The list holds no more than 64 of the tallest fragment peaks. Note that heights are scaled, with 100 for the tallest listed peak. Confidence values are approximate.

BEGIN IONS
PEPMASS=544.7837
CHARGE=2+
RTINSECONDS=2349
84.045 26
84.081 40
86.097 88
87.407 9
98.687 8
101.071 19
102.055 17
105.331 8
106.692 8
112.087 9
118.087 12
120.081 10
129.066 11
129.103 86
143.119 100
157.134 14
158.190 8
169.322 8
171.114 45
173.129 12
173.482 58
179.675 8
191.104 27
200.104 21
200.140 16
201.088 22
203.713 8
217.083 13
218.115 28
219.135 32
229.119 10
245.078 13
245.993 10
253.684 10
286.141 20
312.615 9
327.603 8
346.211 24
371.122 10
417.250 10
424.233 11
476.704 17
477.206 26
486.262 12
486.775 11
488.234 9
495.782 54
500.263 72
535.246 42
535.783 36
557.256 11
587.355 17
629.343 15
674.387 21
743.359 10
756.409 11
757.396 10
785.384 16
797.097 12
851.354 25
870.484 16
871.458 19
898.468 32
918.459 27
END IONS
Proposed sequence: GLDESGLAKQA
Chance of being right: 99%
Mods: none | Elemental formula: C45H77N13O18 | Error: +1.7 ppm | Taxon: Homo sapiens
Peak identities: E-H2O immonium (84.045); K-NH3 immonium (84.081); L/I immonium (86.097); Q immonium (101.071); E immonium (102.055); a2 (143.119); b2 (171.114); y2-H2O (200.104); y2-NH3 (201.088); y2 (218.115); b3 (286.141); y3 (346.211); y4 (417.250); b10++ (500.263); prec-H2O++ (535.783); y6 (587.355); y7 (674.387); b8 (743.359); b9 (871.458); y9 (918.459)

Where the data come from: In terms of species, the sample is from Homo sapiens. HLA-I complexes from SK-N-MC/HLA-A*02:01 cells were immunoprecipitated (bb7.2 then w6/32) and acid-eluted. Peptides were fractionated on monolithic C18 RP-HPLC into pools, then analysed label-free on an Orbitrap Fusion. The sample: run type: fraction series; strain: SK-N-MC expressing HLA-A*02:01; material: cells; health: Ewing sarcoma; treatment: interferon gamma; dose: 100 IU/mL; time: 24 h; extract: HLA class I peptides (bb7.2 immunoprecipitation); fraction: 2. These are peptides measured without any protease digest. These are HCD spectra acquired on Orbitrap Fusion.